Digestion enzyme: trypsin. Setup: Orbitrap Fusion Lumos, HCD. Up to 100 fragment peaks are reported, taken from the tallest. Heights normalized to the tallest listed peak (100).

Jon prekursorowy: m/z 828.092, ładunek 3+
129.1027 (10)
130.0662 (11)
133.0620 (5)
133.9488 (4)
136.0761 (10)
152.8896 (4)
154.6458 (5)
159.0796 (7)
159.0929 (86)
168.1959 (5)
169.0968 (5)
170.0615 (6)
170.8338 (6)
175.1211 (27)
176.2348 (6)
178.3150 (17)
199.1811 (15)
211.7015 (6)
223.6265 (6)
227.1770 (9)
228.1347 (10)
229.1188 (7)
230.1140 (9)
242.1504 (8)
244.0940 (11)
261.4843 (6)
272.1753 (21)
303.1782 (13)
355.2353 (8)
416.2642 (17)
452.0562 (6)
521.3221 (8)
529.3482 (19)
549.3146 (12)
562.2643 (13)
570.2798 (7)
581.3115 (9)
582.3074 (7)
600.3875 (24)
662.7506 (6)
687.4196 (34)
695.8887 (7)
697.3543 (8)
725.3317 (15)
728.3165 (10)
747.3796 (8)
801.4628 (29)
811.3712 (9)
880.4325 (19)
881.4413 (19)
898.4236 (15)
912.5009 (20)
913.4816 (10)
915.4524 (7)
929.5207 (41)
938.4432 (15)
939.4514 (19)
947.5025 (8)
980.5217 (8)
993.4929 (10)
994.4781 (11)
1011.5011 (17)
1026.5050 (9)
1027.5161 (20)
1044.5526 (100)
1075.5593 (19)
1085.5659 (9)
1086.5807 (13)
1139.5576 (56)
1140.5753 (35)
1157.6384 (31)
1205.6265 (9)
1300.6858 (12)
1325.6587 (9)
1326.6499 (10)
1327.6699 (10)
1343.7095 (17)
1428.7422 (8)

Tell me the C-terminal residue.
R, that is, arginine.

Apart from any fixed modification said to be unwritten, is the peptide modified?
Modified: yes (oxidation on M6).

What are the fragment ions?
175.1211 -> y1, 303.1782 -> y2, 416.2642 -> y3, 529.3482 -> y4, 600.3875 -> y5, 687.4196 -> y6, 801.4628 -> y7, 929.5207 -> y8, 1044.5526 -> y9, 1157.6384 -> y10, 1343.7095 -> y11, 227.1770 -> b2, 549.3146 -> b5, 811.3712 -> b7, 898.4236 -> b8, 1011.5011 -> b9, 1139.5576 -> b10, 570.2798 -> b10^2+, 1325.6587 -> b11, 912.5009 -> y8-NH3, 1027.5161 -> y9-NH3, 747.3796 -> b7-CH4SO, 947.5025 -> b9-CH4SO, 993.4929 -> b9-H2O, 994.4781 -> b9-NH3, 1075.5593 -> b10-CH4SO, 199.1811 -> a2, 521.3221 -> a5, 228.1347 -> int(LN), 229.1188 -> int(ID), 242.1504 -> int(LQ), 244.0940 -> int(DQ), 355.2353 -> int(LLQ), 159.0929 -> Imm-W

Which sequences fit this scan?
ILNAHM(ox)DSLQWIDQNSALLQR - 99%